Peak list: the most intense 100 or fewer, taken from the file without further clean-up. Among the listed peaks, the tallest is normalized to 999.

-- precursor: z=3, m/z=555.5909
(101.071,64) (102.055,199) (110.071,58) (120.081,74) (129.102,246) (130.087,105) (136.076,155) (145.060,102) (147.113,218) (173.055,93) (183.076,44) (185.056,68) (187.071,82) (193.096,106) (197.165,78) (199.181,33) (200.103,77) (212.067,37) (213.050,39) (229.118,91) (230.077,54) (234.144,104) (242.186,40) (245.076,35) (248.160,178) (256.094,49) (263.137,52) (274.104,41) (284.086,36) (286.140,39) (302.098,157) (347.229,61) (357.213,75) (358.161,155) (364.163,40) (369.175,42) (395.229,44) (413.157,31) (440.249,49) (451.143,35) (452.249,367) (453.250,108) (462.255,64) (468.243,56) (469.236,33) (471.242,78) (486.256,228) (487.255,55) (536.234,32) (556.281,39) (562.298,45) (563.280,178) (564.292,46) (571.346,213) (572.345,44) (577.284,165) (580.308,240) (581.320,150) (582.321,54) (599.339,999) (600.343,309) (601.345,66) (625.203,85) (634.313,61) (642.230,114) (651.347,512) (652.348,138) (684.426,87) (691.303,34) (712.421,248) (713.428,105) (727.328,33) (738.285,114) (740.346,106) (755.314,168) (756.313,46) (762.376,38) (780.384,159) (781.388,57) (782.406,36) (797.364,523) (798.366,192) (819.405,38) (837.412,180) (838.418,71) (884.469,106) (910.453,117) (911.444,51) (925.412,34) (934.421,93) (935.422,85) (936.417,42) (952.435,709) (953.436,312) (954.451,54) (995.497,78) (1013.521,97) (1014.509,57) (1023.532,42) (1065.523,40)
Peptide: DNGM(+15.99)HALIGYDDLSK
Confidence in the match: confident, 99%
Formula: C70H109N19O26S
Theoretical neutral mass: 1663.7512 Da
Precursor mass error: -0.2 ppm
Share of listed intensity explained: 25%
Cleavages seen: 10 of 14
Precursor neutral mass: 1663.751 Da
Residues whose order the peaks leave open: D1-N2, G3-A6
Identified fragments:
  110.071 immonium H
  129.102 y1-H2O
  130.087 y1-NH3
  136.076 immonium Y
  147.113 y1
  212.067 b2-H2O
  213.050 b2-NH3
  230.077 b2
  234.144 y2
  347.229 y3
  413.157 GM(+15.99)HA internal
  451.143 GYDD internal
  462.255 y4
  536.234 b10-NH3^2
  577.284 y5
  625.203 b6-NH3
  642.230 b6
  738.285 b7-NH3
  740.346 y6
  755.314 b7
  756.313 b7+i
  797.364 y7
  798.366 y7+i
  910.453 y8
  925.412 b9
  1023.532 y9
Probable second peptide in the scan: KLDEILNGEAQGFTK, charge 3, m/z 554.96; its peaks: b2 242.186, y2 248.160, b3 357.213, y3 395.229, y4 452.249, b4 486.256, y5 580.308, b5 599.339, y6 651.347, b6 712.421, y7 780.384, y8 837.412

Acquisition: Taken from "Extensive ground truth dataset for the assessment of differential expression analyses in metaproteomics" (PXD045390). Digestion protease: trypsin. Instrument: Orbitrap Exploris 480, HCD.